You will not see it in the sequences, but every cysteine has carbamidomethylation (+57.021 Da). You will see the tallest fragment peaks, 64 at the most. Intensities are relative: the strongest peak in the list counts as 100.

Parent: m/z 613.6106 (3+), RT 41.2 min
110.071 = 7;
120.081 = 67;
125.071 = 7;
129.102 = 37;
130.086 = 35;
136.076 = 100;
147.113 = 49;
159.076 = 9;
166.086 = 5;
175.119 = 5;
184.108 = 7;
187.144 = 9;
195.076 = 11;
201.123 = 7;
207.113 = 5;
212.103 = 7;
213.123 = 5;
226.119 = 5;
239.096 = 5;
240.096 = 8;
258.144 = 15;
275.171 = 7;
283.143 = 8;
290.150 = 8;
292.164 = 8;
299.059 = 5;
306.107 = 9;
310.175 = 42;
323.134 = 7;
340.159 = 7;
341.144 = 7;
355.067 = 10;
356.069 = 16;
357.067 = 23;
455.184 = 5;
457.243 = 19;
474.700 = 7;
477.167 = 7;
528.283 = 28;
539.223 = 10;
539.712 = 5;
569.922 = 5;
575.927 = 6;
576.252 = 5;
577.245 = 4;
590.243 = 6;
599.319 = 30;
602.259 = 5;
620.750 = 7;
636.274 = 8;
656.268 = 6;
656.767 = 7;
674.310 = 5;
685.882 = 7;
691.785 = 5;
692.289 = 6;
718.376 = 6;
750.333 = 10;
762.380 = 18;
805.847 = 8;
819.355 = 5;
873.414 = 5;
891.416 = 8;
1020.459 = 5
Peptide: NPQDITQEEYAAFYK + a sodium ion in place of a proton (+21.982 Da) (site open)
Estimated confidence: 90%
Peak identities: y1 (147.113), y2 (310.175), y3 (457.243), y4 (528.283), y5 (599.319), y6 (762.380), y7 (891.416), y8 (1020.459), y12²⁺ (750.333), b2 (212.103), b3 (340.159), b4 (477.167), b5 (590.243), b7 (819.355), y1-H2O (129.102), y1-NH3 (130.086), y2-H2O (292.164), y7-H2O (873.414), y13-NH3²⁺ (805.847), b2-NH3 (195.076), b3-NH3 (323.134), a2 (184.108), internal PQ (226.119), internal AAF (290.150), immonium F (120.081), immonium Y (136.076)

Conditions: For digestion, trypsin was used. Instrument: Q Exactive; fragmentation: HCD.